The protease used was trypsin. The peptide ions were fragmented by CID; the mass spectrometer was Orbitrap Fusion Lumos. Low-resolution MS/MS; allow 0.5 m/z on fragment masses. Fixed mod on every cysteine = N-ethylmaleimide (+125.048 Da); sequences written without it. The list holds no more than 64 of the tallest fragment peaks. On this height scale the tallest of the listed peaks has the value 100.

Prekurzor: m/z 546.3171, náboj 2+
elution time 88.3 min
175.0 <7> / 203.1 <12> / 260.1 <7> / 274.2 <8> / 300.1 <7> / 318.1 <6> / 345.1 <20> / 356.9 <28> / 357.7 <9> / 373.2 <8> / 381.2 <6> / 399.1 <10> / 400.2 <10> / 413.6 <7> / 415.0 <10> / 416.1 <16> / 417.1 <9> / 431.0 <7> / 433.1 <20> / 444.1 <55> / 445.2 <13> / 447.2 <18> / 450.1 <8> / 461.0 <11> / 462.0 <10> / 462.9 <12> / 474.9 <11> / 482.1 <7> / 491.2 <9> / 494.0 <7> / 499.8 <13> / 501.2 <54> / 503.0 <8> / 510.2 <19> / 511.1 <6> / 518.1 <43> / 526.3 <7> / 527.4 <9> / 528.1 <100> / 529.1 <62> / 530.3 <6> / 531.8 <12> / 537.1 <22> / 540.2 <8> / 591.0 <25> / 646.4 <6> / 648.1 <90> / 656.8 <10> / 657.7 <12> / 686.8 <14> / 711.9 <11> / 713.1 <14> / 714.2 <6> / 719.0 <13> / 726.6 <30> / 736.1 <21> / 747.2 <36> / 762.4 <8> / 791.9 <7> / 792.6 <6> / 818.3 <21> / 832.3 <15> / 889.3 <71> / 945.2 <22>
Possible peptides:
  AMAAVFGAILK (0.99)
Calculated mass: 1090.6209 Da
Precursor error: -1.1 ppm
Explained intensity: 42%
Bonds covered: 8 of 10
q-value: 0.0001
Observed mass: 1090.620 Da
Residues whose order the peaks leave open: A1-M2, V5-F6
Fragment ions:
a2 175.0
b2 203.1
y2 260.1
b4 345.1
y3 373.2
y4 444.1
y4 13C 445.2
y5 501.2
p-18^2 537.1
b6 591.0
y6 or b7 648.1
b8 719.0
y7 747.2
y8 818.3
b9 832.3
y9 889.3
b10 945.2